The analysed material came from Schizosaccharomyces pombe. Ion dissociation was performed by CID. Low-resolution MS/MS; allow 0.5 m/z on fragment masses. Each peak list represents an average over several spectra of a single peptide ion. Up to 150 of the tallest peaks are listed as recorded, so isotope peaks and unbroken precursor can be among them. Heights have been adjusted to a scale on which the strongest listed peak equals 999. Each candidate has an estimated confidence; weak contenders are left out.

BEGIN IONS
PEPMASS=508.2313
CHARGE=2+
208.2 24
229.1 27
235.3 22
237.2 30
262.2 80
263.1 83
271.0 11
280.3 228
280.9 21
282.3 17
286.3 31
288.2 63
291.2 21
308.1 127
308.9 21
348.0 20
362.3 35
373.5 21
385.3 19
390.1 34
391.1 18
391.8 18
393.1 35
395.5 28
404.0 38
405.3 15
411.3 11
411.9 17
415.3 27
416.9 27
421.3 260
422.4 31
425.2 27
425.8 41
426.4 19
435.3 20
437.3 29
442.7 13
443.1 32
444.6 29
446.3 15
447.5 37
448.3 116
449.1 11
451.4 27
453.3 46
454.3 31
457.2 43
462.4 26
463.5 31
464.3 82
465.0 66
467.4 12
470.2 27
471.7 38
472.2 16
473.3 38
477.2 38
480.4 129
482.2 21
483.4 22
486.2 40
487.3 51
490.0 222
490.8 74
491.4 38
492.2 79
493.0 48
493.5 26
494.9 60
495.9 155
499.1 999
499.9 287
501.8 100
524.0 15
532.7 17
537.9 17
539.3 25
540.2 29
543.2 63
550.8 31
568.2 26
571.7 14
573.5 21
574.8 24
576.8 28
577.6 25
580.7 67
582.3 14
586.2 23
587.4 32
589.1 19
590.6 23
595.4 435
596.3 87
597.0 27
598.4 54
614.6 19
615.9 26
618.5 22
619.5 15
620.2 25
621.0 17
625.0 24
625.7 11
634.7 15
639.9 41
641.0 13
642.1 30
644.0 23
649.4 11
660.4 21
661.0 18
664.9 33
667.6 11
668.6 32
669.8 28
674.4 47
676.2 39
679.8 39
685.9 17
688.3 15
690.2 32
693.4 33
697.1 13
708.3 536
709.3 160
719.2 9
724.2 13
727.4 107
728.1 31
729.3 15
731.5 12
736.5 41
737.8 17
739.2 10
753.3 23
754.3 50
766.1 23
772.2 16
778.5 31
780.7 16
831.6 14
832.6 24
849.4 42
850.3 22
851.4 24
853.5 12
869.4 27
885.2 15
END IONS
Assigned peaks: {"262.2": "y2", "448.3": "y4", "595.4": "y5", "708.3": "y6", "308.1": "b2", "421.3": "b3", "754.3": "b6", "869.4": "b7", "851.4": "b7-H2O", "280.3": "a2", "499.1": "p-H2O++", "422.4": "b3 isotope", "449.1": "y4 isotope", "596.3": "y5 isotope", "709.3": "y6 isotope"}
Candidate: C(+57.02)FIFGEDK
Estimated confidence: 0.99
Other candidates: n/a
Mods: carbamidomethylation on C1
Calculated mass: 1014.4481 Da
Intensity explained: 41%
Cleavages seen: 5 of 7
Protein: CRAL-TRIO domain-containing protein C3H8.02 (SPAC3H8.02, Q10138)
Position in protein: 183-190
Taxon: Schizosaccharomyces pombe
Order not fixed by the main ion series: C1-F2, G5-E6